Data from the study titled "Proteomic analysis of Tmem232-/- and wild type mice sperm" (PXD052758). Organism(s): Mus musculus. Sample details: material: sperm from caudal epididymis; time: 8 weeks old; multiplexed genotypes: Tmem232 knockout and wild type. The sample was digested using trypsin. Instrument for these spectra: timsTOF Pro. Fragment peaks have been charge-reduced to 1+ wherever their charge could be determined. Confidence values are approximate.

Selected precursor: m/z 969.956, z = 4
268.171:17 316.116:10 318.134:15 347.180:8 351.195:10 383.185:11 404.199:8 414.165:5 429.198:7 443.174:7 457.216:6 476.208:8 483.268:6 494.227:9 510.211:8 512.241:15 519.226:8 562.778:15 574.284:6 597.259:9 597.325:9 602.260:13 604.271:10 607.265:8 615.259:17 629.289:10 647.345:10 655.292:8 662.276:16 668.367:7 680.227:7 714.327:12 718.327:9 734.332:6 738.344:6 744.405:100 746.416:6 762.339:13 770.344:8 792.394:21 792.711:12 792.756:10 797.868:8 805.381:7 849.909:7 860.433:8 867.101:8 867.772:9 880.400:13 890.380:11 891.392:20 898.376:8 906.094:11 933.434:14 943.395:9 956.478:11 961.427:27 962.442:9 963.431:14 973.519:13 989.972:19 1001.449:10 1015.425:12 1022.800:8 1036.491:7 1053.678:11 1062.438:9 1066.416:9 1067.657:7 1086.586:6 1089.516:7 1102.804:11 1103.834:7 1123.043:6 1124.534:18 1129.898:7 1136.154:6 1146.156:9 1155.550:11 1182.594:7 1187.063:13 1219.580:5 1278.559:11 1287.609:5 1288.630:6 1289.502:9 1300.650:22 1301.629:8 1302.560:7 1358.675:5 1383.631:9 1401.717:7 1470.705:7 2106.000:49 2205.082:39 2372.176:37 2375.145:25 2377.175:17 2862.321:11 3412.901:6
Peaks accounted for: 647.345 [y5] | 744.405 [y6 +P] | 1124.534 [y9 +HQD] | 562.778 [y9^2] | 1287.609 [y10 +Y] | 2106.000 [y17] | 2205.082 [y18 +V] | 1187.063 [y20^2 +PA] | 867.101 [y22^3 +PE] | 615.259 [b6] | 890.380 [b8 +QF] | 961.427 [b9 +A] | 1278.559 [b12 +TTD] | 597.259 [b6-H2O] | 933.434 [a9] | 316.116 [int EDA] | 429.198 [int EDIA] | 443.174 [int TDPE]
Candidate sequences:
  EVEDAAQFATTDPEPAVEDIANYLYHQDPPFEVR (fairly high)
Molecular formula: C173H250N42O60
Calculated monoisotopic mass: 3875.7802 Da
Explained intensity: 31%
Cleavages seen: 11 of 33
Protein match: Pyruvate dehydrogenase E1 component subunit alpha, testis-specific form, mitochondrial (Pdha2, P35487)
Organism: Mus musculus
Observed mass: 3875.795 Da